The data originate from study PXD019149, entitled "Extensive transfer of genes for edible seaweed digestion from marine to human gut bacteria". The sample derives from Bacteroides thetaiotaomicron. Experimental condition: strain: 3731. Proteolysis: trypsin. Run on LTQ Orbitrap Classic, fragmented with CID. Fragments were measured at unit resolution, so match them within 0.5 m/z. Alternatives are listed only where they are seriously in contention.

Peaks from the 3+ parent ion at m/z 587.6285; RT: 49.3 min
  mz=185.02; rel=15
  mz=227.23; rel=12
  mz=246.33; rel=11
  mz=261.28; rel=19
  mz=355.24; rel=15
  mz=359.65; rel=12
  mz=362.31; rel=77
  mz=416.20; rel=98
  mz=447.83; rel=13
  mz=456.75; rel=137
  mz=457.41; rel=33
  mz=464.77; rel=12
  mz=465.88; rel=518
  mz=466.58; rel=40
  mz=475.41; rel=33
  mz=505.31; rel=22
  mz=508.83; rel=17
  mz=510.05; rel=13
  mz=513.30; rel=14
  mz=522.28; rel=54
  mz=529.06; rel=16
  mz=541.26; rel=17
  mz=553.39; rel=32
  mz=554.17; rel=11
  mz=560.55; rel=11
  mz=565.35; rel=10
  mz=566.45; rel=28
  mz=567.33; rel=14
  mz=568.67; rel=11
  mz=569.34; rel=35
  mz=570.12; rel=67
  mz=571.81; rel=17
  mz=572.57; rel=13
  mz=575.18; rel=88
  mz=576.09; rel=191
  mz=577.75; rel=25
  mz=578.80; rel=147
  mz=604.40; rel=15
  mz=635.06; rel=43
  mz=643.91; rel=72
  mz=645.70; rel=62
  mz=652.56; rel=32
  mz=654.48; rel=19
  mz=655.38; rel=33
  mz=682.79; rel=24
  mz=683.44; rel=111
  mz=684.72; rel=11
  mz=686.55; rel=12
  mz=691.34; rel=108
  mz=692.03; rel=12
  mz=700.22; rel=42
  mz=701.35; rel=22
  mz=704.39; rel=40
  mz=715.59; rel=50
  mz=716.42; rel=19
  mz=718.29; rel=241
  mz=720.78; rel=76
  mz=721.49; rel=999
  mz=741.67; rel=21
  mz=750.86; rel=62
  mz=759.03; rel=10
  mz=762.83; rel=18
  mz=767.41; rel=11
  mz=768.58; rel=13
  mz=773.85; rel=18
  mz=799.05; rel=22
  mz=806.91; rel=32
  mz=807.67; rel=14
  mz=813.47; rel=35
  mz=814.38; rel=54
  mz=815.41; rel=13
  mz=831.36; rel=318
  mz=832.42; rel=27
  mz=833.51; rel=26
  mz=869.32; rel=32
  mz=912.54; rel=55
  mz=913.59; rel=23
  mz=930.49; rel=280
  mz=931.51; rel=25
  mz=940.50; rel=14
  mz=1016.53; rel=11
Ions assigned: 362.31 y3; 475.41 y4; 704.39 y6; 930.49 y8; 465.88 y8++; 522.28 y9++; 505.31 b4; 718.29 b6; 831.36 b7; 416.20 b7++; 643.91 b11++; 750.86 b13++; 456.75 y8-H2O++; 814.38 b7-NH3; 691.34 b12-H2O++; 815.41 b7-NH3 isotope; 832.42 b7 isotope; 931.51 y8 isotope
Best hit: M[Oxidation]EVEVNLPEQTITNK (near certain, 99%)
Precursor mass error: -1.4 ppm; Share of listed intensity explained: 43%; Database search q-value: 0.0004; From protein: 3-isopropylmalate dehydratase small subunit (leuD, A0A0P0FCJ6); Taxon: Bacteroides thetaiotaomicron; Neutral mass: 1759.864 Da; Order taken from the database: M1-E4, V5-N6, P8-E9, Q10-T11, N14-K15